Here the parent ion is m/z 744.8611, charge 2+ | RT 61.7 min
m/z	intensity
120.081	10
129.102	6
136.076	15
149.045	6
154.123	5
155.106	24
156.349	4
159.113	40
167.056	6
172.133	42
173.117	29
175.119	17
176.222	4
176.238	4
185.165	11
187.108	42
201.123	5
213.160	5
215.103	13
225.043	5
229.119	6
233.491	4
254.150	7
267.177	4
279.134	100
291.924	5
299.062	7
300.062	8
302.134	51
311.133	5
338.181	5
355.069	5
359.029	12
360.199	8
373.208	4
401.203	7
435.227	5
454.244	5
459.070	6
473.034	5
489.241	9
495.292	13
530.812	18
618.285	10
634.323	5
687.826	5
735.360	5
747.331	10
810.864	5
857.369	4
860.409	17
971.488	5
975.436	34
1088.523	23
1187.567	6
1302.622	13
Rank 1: SVDVLDLEEEGQR [0.99]
Formula: C61H101N17O26
Calculated mass: 1487.7104 Da
Error: -1.8 ppm
Cleavages seen: 10 of 12
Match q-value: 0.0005
Protein: Dynein heavy chain, cytoplasmic (PTSG_05192, F2UAS2)
Position in protein: 486-498
Identified fragments: {"302.134": "b3", "187.108": "b2", "159.113": "a2", "975.436": "y8", "1088.523": "y9", "175.119": "y1", "860.409": "y7", "1302.622": "y11", "747.331": "y6", "618.285": "y5", "489.241": "y4", "360.199": "y3", "401.203": "b4", "373.208": "a4"}

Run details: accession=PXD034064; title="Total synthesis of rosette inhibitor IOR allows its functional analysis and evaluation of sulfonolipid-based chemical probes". Proteins were cut into peptides with trypsin.